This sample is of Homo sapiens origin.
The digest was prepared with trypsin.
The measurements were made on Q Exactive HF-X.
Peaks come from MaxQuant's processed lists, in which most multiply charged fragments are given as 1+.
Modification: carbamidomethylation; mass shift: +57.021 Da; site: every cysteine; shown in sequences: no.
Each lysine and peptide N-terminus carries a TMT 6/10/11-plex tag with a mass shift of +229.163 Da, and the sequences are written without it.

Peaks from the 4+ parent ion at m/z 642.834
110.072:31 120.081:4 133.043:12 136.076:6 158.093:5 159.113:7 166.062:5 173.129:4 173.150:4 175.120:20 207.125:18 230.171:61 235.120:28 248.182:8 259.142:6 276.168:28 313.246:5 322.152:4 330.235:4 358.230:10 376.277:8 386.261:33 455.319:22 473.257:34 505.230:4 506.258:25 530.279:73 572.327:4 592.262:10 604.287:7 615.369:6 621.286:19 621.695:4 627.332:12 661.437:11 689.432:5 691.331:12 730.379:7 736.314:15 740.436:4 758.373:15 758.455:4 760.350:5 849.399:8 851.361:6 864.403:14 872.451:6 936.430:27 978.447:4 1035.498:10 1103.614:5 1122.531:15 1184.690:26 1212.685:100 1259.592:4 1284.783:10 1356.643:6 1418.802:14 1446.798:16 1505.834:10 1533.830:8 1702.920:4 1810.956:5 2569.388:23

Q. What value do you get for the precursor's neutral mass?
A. With 1.00728 as the proton mass, (m/z − 1.00728) × 4 = 2567.307 Da.

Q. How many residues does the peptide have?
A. The peptide is 19 residues long.

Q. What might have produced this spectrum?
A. QDGPMPKPHSVSLN[Deamidated]DTETR
Confidence: near certain
Close rivals: none close

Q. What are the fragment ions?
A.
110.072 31 imm. H
120.081 4 ?
133.043 12 ?
136.076 6 ?
158.093 5 y1-NH3
159.113 7 ?
166.062 5 ?
173.129 4 ?
173.150 4 ?
175.120 20 y1
207.125 18 PH-CO internal
230.171 61 intact tag
235.120 28 PH internal
248.182 8 ?
259.142 6 y2-NH3
276.168 28 y2
313.246 5 ?
322.152 4 PHS internal
330.235 4 a1
358.230 10 b1
376.277 8 ?
386.261 33 ?
455.319 22 PK internal
473.257 34 b2
505.230 4 ?
506.258 25 y4
530.279 73 b3
572.327 4 ?
592.262 10 ?
604.287 7 ?
615.369 6 ?
621.286 19 y5
621.695 4 ?
627.332 12 b4
661.437 11 ?
689.432 5 PKPH internal
691.331 12 ?
730.379 7 a5
736.314 15 y6
740.436 4 ?
758.373 15 b5
758.455 4 ?
760.350 5 ?
849.399 8 y7
851.361 6 ?
864.403 14 ?
872.451 6 ?
936.430 27 y8
978.447 4 ?
1035.498 10 y9
1103.614 5 ?
1122.531 15 y10
1184.690 26 a7
1212.685 100 b7
1259.592 4 y11
1284.783 10 ?
1356.643 6 y12
1418.802 14 a9
1446.798 16 b9
1505.834 10 a10
1533.830 8 b10
1702.920 4 ?
1810.956 5 y14
2569.388 23 ?

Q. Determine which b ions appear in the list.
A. b1, b2, b3, b4, b5, b7, b9 and b10.

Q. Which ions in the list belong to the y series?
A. y1, y2, y4, y5, y6, y7, y8, y9, y10, y11, y12 and y14.